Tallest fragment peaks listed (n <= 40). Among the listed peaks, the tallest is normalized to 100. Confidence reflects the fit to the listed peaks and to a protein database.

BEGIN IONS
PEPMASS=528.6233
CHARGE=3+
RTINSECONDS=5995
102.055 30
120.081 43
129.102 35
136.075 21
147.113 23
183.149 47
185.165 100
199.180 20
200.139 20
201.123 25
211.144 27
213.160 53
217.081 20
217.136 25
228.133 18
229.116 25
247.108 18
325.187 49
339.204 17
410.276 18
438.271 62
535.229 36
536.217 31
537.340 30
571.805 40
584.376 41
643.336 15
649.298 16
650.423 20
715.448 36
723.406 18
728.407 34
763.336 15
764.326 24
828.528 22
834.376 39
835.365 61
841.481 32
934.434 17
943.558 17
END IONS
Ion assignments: a2+ 185.165, int(PINL) 438.271, y8+ 835.365, b2+ 213.160, int(PIN) 325.187, y1-H2O+ 129.102, y5+ 536.217, b5+ 537.340, y7+ 764.326, y1+ 147.113, b6+ 650.423, y9+ 934.434, y6+ 649.298
Candidates, best first:
- LVPINLVADIC(+57.02)GN(+0.98)GK (0.70)
Measured neutral mass: 1582.848 Da

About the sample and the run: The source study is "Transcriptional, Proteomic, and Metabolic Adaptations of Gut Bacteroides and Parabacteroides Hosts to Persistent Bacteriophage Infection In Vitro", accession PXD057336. Digestion enzyme: trypsin. Spectra were acquired by HCD fragmentation; the instrument was Orbitrap Exploris 480.